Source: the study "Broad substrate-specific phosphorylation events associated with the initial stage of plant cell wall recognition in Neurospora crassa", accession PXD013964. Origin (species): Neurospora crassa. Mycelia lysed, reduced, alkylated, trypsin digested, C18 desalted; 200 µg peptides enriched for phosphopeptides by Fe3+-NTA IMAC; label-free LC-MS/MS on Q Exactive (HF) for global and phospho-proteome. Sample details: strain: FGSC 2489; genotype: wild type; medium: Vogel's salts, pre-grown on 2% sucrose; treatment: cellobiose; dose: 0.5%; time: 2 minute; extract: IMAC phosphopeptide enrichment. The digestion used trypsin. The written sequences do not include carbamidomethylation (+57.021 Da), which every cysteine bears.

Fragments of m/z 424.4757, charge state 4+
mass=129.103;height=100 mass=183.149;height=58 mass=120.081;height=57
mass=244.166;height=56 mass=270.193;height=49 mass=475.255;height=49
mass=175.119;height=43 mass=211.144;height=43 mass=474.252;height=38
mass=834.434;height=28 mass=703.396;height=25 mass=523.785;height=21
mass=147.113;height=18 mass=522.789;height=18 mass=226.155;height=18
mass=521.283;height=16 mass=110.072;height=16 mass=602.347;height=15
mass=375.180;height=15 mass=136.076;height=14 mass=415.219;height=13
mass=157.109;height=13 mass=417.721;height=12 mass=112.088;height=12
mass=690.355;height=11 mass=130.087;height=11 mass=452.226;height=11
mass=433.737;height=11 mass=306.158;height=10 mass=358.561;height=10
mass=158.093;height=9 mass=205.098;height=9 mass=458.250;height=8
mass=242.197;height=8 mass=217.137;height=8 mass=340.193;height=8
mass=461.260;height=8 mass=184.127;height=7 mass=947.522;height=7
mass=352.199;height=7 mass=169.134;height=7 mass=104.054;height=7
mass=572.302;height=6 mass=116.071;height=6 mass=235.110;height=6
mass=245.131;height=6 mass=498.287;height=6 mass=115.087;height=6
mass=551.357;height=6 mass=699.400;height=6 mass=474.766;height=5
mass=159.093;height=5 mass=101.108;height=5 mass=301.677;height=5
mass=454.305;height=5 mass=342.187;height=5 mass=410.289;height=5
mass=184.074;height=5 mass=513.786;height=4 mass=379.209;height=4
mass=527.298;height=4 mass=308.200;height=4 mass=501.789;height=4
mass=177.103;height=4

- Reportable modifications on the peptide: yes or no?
  Yes, this peptide carries phosphorylation on T8.

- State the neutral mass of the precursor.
  The value is 1693.874 Da, the product of (m/z − 1.00728) and 4.

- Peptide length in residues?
  Residues: 14.

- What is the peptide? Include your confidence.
  RIPMPRDT[+79.9663]PPPIPK, probability 99%

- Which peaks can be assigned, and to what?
  Imm-K: 101.108
Imm-M: 104.054
Imm-R-NH3: 112.088
y1-H2O: 129.103
y1-NH3: 130.087
y1: 147.113
b3-H2O^2: 175.119
b3^2: 184.127
y2-H2O: 226.155
a2: 242.197
y2: 244.166
b2: 270.193
internal PPI: 308.200
internal IPM: 342.187
y7^2: 415.219
b7^2: 433.737
y4: 454.305
b8-H3PO4^2: 475.255
b4: 498.287
y9-H3PO4^2: 501.789
b9-H3PO4^2: 523.785
y5: 551.357